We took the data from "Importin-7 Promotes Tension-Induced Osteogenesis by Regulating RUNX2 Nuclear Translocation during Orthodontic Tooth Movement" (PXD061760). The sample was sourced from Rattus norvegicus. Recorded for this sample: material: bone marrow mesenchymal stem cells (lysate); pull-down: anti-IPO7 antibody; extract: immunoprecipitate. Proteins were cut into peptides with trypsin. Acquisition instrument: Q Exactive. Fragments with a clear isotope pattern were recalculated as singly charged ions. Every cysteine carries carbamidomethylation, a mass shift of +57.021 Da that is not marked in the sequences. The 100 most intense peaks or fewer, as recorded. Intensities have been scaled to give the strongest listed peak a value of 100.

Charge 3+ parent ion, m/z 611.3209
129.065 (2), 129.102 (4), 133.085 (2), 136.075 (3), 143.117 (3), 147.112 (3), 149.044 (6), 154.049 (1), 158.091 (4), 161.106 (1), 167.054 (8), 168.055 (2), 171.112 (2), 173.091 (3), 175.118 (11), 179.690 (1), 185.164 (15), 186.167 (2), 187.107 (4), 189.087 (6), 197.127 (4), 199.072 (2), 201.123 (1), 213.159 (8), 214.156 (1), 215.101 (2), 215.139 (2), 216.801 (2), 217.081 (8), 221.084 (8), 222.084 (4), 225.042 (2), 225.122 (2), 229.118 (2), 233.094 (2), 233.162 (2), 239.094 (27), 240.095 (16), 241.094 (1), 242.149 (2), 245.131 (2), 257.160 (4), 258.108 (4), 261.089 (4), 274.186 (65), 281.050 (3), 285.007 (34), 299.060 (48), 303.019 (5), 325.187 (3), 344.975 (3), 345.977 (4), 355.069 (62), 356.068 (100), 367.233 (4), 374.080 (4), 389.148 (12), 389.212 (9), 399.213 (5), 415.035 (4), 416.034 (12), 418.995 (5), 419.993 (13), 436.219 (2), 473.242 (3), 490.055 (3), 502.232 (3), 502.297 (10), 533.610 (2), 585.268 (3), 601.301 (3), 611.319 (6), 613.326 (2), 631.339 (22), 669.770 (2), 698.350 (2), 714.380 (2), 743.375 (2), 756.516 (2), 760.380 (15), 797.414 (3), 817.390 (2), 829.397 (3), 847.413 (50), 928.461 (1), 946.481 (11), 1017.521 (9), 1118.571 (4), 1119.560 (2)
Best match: VLMEQLTAVSEELDVR, 0.99
Modifications: none; Formula: C78H134N20O28S; Precursor error: +0.6 ppm; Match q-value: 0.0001; Source protein: Unconventional myosin-Va (Myo5a, Q9QYF3); Residues: 1247-1262
Explained peaks: 158.091 -> y1-NH3 | 175.118 -> y1 | 185.164 -> a2 | 186.167 -> a2 M+1 | 213.159 -> b2 | 257.160 -> y2-NH3 | 274.186 -> y2 | 389.148 -> internal MEQ | 389.212 -> y3 | 473.242 -> b4 | 502.232 -> internal LMEQ | 502.297 -> y4 | 601.301 -> b5 | 611.319 -> precursor^3+ | 613.326 -> y5-H2O | 631.339 -> y5 | 714.380 -> b6 | 760.380 -> y6 | 797.414 -> b7-H2O | 829.397 -> y7-H2O | 847.413 -> y7 | 946.481 -> y8 | 1017.521 -> y9 | 1118.571 -> y10